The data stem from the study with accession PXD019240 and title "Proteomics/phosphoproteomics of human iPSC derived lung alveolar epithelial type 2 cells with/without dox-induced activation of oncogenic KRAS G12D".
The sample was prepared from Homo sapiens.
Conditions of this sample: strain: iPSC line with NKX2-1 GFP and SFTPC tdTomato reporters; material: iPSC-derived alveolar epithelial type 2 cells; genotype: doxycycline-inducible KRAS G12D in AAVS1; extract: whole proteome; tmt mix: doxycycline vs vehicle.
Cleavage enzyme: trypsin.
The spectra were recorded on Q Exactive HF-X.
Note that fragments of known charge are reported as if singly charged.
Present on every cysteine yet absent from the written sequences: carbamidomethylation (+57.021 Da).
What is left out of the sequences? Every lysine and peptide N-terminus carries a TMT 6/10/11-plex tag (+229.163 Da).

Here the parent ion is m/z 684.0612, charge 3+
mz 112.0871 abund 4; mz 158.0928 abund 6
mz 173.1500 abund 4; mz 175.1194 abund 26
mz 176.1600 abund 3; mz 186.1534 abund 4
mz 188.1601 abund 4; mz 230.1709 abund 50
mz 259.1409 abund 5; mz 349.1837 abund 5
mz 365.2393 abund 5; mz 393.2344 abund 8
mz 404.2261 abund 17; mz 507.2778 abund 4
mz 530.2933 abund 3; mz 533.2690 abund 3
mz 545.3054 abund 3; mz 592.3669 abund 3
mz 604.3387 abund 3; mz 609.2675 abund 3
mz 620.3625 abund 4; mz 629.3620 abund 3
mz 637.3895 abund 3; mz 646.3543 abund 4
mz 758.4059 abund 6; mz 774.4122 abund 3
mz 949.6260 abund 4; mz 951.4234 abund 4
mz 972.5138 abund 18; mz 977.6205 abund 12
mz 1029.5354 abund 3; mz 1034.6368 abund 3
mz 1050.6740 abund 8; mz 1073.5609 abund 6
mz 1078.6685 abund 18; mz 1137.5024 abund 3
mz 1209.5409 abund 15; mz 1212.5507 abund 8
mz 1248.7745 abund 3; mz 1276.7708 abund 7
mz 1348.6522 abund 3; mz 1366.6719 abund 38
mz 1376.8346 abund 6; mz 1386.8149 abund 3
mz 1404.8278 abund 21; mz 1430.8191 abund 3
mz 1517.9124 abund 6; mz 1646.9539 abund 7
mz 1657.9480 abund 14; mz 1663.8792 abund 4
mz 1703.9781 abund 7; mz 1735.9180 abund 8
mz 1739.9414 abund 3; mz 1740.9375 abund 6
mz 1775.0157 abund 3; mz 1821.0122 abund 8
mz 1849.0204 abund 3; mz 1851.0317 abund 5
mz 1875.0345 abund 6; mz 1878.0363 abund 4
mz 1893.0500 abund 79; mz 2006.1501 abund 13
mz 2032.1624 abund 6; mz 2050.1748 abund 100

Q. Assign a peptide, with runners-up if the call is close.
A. YGGLKTPTQLEGATR
Posterior probability: 99%
Other contenders: none

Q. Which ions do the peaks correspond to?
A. precursor = 2050.1748 | cleaved tag = 230.1709 | y1 = 175.1194 | b9 = 1404.8278 | b6 = 1078.6685 | y9 = 972.5138 | y4 = 404.2261 | y14 = 1657.9480 | b5 = 977.6205 | a6 = 1050.6740 | b1 = 393.2344 | b12 = 1703.9781 | b8 = 1276.7708 | b11 = 1646.9539 | y1-17 = 158.0928 | y10 = 1073.5609 | b10 = 1517.9124 | a9 = 1376.8346 | a1 = 365.2393 | y2-17 = 259.1409 | b3 = 507.2778 | b4 = 620.3625 | y6 = 646.3543 | a5 = 949.6260 | Imm-R-17 = 112.0871 | a8 = 1248.7745 | a4 = 592.3669 | b9-18 = 1386.8149 | y5 = 533.2690 | y7 = 774.4122 | b13 = 1775.0157 | y11 = 1430.8191

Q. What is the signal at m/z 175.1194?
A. Assignment for m/z 175.1194: y1, i.e. the last residue (R), charge 1+.